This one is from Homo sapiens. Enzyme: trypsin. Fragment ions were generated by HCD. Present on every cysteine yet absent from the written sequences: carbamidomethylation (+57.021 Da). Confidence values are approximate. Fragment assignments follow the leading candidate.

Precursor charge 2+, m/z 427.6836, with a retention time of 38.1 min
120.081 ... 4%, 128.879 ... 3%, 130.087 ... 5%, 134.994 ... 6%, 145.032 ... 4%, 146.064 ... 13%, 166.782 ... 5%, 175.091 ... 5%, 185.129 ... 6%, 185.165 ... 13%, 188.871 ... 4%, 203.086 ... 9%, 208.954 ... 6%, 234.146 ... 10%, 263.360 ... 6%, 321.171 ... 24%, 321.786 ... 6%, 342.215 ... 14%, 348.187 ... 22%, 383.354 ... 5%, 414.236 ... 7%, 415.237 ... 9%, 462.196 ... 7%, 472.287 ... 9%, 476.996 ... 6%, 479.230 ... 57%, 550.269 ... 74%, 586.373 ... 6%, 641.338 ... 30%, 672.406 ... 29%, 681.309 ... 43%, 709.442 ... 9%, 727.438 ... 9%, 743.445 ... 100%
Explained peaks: {"y2 +SK": 234.146, "y3 +N": 348.187, "y4 +M": 479.230, "y5 +A": 550.269, "y6 +M": 681.309, "y1-NH3": 130.087, "a1": 146.064, "int MA-CO": 175.091, "int MA": 203.086}
Sequence: (ac)-MMAMNSK (high, 99%)
Modified residues: acetylation on the N-terminus; Molecular formula: C33H59N9O11S3; Mass error: +3.5 ppm; Protein: POU domain, class 4, transcription factor 3 (POU4F3, Q15319); Protein positions: 1-7; Species: Homo sapiens; Observed mass: 853.353 Da